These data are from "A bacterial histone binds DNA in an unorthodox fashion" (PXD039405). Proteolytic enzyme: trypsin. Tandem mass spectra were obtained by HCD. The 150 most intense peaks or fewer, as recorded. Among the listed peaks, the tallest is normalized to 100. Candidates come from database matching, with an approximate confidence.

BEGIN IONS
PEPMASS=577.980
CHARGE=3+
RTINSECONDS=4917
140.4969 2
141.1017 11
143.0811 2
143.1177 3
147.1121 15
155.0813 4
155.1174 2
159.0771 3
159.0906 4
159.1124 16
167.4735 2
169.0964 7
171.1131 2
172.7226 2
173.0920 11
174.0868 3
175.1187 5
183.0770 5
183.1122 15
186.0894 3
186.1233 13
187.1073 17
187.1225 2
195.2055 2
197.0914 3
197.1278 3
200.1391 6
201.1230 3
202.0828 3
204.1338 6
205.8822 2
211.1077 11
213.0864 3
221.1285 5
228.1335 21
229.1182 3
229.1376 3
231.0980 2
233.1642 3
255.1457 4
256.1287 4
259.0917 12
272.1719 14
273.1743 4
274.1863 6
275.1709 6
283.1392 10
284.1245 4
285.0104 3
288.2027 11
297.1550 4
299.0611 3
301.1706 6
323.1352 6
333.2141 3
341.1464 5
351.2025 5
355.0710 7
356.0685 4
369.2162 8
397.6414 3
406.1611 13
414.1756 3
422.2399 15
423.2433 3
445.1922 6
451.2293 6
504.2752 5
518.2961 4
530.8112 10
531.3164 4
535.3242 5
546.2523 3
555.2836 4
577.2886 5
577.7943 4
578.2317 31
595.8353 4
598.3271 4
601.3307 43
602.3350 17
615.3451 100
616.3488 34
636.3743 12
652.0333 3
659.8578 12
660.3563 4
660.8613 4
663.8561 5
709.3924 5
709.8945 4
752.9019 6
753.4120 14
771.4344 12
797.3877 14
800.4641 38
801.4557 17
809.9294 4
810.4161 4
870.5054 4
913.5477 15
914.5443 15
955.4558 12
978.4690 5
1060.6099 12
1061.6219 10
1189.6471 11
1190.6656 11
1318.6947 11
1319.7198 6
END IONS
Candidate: INSVEEFIK(cam)PGQSVK 0.90
Monoisotopic mass: 1730.9203 Da
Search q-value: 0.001
Protein: Small ribosomal subunit protein bS1 (B9G79_13300, A0A1Z3NDI2)
Protein positions: 494-508
Precursor neutral mass: 1730.918 Da
Residues the ladder does not order: G11-Q12, S13-V14
Peak identities: 147.1121 [y1], 200.1391 [a2], 211.1077 [b2-NH3], 228.1335 [b2], 229.1376 [b2 iso1], 283.1392 [internal PGQ], 297.1550 [b3-H2O], 333.2141 [y3], 406.1611 [internal EEF], 445.1922 [internal SVEE], 518.2961 [y5], 530.8112 [y9++], 531.3164 [y9++ iso1], 598.3271 [y6-NH3], 615.3451 [y6], 616.3488 [y6 iso1], 659.8578 [y11++], 660.3563 [y11++ iso1], 660.8613 [y11++ iso2], 709.3924 [y12++], 709.8945 [y12++ iso1], 752.9019 [y13++], 800.4641 [y7], 809.9294 [y14++], 913.5477 [y8], 914.5443 [y8 iso1], 1060.6099 [y9], 1061.6219 [y9 iso1], 1189.6471 [y10], 1318.6947 [y11]